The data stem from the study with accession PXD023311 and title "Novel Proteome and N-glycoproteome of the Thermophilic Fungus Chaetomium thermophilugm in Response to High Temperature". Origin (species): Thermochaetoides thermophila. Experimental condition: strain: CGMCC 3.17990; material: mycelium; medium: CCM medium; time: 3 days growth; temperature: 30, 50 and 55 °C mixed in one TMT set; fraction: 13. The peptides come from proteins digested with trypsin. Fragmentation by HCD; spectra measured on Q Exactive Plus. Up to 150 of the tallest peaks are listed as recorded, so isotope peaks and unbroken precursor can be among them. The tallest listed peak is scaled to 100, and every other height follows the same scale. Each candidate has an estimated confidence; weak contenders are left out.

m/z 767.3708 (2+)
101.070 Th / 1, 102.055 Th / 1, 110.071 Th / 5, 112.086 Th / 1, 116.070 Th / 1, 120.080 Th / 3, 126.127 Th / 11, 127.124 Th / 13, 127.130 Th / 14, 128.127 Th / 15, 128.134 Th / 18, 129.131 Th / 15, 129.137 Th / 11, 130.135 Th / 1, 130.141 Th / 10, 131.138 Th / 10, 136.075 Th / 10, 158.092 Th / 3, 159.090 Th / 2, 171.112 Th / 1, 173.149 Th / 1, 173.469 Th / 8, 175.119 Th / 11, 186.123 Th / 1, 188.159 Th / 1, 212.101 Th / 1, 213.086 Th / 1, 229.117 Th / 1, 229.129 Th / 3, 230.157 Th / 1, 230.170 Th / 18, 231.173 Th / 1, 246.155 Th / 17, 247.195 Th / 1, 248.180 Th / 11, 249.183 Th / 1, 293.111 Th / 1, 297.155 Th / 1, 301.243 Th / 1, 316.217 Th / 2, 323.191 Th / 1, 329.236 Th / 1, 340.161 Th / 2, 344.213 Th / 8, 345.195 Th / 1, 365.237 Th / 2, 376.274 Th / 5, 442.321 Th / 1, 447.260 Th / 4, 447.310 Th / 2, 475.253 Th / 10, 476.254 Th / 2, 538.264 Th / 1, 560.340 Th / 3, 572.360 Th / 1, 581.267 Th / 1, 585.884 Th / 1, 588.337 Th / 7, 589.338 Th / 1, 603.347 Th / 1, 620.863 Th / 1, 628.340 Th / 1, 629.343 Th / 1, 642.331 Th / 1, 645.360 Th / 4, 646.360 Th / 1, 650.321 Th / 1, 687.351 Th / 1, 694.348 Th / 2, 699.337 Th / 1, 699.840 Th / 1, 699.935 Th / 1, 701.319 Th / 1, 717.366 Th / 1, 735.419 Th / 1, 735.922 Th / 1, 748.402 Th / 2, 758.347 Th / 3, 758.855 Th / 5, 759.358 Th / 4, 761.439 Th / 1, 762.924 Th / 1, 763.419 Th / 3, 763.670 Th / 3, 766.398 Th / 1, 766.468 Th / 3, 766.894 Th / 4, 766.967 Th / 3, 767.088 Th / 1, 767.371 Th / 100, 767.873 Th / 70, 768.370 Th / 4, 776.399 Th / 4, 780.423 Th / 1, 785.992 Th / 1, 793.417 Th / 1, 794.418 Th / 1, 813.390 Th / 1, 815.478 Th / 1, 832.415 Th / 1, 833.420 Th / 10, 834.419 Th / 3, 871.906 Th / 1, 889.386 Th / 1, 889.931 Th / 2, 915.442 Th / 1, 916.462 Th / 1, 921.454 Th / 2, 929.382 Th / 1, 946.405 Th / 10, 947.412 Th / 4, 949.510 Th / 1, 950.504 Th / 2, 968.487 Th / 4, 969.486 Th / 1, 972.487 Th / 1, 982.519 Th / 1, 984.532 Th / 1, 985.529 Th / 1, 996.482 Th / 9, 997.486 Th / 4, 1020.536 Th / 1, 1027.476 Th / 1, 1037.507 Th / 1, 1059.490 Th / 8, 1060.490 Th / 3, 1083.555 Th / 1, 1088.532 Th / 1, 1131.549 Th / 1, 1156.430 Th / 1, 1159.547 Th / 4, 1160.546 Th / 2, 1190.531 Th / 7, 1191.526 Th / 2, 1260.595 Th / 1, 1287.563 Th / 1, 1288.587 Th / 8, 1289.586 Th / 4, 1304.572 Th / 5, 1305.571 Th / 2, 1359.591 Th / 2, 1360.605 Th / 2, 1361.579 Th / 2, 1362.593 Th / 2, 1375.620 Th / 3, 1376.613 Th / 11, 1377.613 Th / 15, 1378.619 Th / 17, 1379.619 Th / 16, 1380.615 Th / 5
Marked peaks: 767.371 is precursor++, 767.873 is precursor++ isotope, 128.134 is tag reporter, 230.170 is cleaved tag, 246.155 is y2, 129.131 is tag reporter, 128.127 is tag reporter, 127.130 is tag reporter, 127.124 is tag reporter, 129.137 is tag reporter, 175.119 is y1, 126.127 is tag reporter, 475.253 is b2, 833.420 is b6, 130.141 is tag reporter, 136.075 is immonium Y, 946.405 is y8, 131.138 is tag reporter, 996.482 is b7, 1288.587 is b9, 344.213 is b1, 1059.490 is y9, 588.337 is b3, 1190.531 is y10, 758.855 is precursor-NH3++, 776.399 is b5, 1289.586 is b9 isotope, 759.358 is precursor-NH3++ isotope, 1159.547 is b8, 768.370 is precursor++ 2nd isotope, 947.412 is y8 isotope, 997.486 is b7 isotope, 447.260 is a2, 968.487 is a7, 645.360 is b4, 1060.490 is y9 isotope, 560.340 is a3, 229.129 is y2-NH3, 834.419 is b6 isotope, 158.092 is y1-NH3, 758.347 is y6, 1191.526 is y10 isotope, 1160.546 is b8 isotope, 316.217 is a1, 748.402 is a5, 476.254 is b2 isotope, 1260.595 is a9, 889.386 is y7, 646.360 is b4 isotope, 112.086 is immonium R-NH3, 589.338 is b3 isotope, 701.319 is y5, 231.173 is cleaved tag isotope, 293.111 is YE internal, 130.135 is tag reporter, 171.112 is IG internal, 929.382 is y8-NH3, 538.264 is y4, 1131.549 is a8, 969.486 is a7 isotope, 102.055 is immonium E
Peptide matches: {"[TMT6plex]-NMIGMGYYEAR": "confident, 99%"}
Modified residues: a TMT 6/10/11-plex tag on the N-terminus; Formula: C64[13C]4H105N16[15N]O19S2; Calculated mass: 1532.7319 Da; Matched intensity: 71%; Backbone bonds with an ion: 10 of 10; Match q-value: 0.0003; From protein: Glycine cleavage system P protein (CTHT_0010930, G0S0R1); Protein positions: 165-175; Organism: Chaetomium thermophilum; Precursor neutral mass: 1532.727 Da